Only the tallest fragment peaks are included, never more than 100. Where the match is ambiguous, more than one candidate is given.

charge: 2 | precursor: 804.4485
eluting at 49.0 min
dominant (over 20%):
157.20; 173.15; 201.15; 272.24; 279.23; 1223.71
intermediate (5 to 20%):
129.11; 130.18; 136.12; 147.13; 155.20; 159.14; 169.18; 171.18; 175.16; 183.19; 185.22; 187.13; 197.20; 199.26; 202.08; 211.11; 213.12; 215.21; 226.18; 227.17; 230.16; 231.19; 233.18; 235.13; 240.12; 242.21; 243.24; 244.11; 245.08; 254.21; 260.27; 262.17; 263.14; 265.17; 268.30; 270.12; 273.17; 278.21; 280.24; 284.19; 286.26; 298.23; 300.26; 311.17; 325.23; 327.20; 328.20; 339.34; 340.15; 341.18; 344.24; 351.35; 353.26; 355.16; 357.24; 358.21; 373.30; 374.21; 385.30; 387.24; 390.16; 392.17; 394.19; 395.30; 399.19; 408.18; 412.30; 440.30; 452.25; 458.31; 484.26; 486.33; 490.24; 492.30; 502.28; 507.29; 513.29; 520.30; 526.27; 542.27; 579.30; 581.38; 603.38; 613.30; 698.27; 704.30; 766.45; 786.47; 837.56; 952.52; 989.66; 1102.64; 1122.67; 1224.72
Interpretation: TVAITGLDAYTELLK
Conf.: high
Modifications: none
Chemical formula: C73H122N16O24
Calculated mass: 1606.8818 Da
Backbone bonds with an ion: 12 of 14
Precursor neutral mass: 1606.882 Da
Labelled peaks:
129.11  y1-H2O
136.12  immonium Y
147.13  y1
173.15  a2
183.19  b2-H2O
201.15  b2
242.21  y2-H2O
243.24  y2-NH3
254.21  b3-H2O
260.27  y2
272.24  b3
357.24  a4
373.30  y3
385.30  b4
458.31  a5
484.26  y4-H2O
486.33  b5
502.28  y4
603.38  y5
766.45  y6
837.56  y7
952.52  y8
1122.67  y10
1223.71  y11
1224.72  y11 isotope

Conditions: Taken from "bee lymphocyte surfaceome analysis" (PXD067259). Sample source (organism): Apis mellifera. Cleaved with trypsin. Precursors were fragmented using HCD; instrument: Orbitrap Exploris 240. MS2 resolution: low (0.5 m/z tolerance).